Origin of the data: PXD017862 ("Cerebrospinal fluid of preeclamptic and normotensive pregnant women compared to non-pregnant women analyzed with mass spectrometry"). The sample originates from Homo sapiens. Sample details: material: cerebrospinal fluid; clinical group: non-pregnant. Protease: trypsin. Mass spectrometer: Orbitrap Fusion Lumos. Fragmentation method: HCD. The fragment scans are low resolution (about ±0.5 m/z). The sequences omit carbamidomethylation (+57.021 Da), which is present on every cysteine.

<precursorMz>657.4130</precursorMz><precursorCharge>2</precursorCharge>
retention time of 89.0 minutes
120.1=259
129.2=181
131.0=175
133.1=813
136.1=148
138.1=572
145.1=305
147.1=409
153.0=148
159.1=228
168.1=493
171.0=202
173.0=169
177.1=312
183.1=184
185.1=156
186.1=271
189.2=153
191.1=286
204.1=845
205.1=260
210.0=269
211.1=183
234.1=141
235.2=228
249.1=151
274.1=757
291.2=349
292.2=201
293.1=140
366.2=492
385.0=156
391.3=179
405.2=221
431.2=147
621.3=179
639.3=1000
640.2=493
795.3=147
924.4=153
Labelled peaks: no assignments
Proposed peptides: no confident match